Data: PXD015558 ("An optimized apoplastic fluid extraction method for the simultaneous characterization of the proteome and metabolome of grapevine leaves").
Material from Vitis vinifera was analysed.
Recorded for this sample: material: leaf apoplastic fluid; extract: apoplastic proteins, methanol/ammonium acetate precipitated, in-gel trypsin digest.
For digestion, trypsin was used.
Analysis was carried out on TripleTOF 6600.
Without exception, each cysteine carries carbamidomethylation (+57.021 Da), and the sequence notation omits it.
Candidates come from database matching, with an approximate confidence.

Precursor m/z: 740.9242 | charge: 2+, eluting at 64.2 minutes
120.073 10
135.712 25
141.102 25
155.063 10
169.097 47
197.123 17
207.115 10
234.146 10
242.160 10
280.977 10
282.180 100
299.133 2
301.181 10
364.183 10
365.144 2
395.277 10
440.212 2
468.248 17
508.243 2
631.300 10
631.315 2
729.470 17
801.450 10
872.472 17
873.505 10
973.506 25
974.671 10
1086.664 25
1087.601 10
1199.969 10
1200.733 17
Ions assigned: y2 = 234.146, y4 = 468.248, y5 = 631.315, y8 = 872.472, y9 = 973.506, b2 = 169.097, b3 = 282.180, b4 = 395.277, a2 = 141.102
Suggested sequence: (+26.02)-AALLLTAAVYYASK
Estimated confidence: 85%
Competing matches: none found
Error: +0.1 ppm | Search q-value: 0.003 | Measured neutral mass: 1479.834 Da | Stretches of unproven order: A1-A2, A7-V9, Y11-A12, S13-K14